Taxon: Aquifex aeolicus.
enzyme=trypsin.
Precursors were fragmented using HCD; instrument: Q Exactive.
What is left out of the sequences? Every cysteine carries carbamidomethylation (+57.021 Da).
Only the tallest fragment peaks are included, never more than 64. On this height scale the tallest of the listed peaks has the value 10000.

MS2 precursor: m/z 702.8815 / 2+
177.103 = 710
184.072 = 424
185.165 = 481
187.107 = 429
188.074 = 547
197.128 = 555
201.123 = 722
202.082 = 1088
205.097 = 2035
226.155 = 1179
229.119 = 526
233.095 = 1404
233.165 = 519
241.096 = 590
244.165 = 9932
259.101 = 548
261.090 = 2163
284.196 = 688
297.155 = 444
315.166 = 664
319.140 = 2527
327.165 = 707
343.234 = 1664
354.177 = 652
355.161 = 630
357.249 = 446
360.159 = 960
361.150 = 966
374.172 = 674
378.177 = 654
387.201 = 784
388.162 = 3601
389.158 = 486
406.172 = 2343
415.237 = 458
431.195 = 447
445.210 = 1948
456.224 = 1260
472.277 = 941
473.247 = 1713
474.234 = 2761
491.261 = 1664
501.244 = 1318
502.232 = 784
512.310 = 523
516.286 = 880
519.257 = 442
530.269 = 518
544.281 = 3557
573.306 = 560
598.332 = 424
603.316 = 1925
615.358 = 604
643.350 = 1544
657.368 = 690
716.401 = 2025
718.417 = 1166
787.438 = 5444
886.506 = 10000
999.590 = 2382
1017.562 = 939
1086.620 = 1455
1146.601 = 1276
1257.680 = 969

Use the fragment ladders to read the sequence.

The precursor's neutral mass is 1403.748 Da, given m/z 702.8815 and charge 2+.

Starting from water plus a proton (19.018), the y series reads from the C-terminus:
y2 244.165: +225.147 = a gap (could be K + P, in either order)
y3 343.234: +99.069 = V
y4 472.277: +129.043 = E
y5 603.316: +131.039 = M
y6 716.401: +113.085 = L/I
y7 787.438: +71.037 = A
y8 886.506: +99.068 = V
y9 999.590: +113.084 = L/I
y10 1086.620: +87.030 = S
y12 1257.680: +171.060 = a gap (could be G + N, in either order)
MH+ minus the last y ion: 147.08 = F

b series, N-terminal residue first, counted from a proton (1.007):
b2 205.097: +204.090 = a gap (could be F + G, in either order)
b3 319.140: +114.043 = N
b4 406.172: +87.032 = S
b5 519.257: +113.085 = L/I

Between the cleavages of b 205.097 and y 1257.680, by the precursor mass: 57.01 = G

Partial sequence: FGNSLVALMEV(225.147 Da). Each L may be isoleucine.

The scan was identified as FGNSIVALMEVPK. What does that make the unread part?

225.147: PK, 225.148 by calculation
Its calculated mass is 1403.748 Da, and the precursor gives 1403.748.

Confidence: confident, 99%
Fragment assignments:
  244.165 y2 +PK
  343.234 y3 +V
  472.277 y4 +E
  603.316 y5 +M
  716.401 y6 +L
  787.438 y7 +A
  886.506 y8 +V
  999.590 y9 +I
  1086.620 y10 +S
  1257.680 y12 +GN
  205.097 b2 +FG
  319.140 b3 +N
  406.172 b4 +S
  519.257 b5 +I
  226.155 y2-18
  388.162 b4-18
  501.244 b5-18
  502.232 b5-17
  177.103 a2
  378.177 a4
  491.261 a5
  184.072 int NS-18
  197.128 int VP
  201.123 int SI
  202.082 int NS
  229.119 int EV
  233.095 int ME-28
  259.101 int GNS
  261.090 int ME
  284.196 int IVA
  297.155 int NSI-18
  315.166 int NSI
  360.159 int MEV
  374.172 int LME
  415.237 int VALM
  445.210 int ALME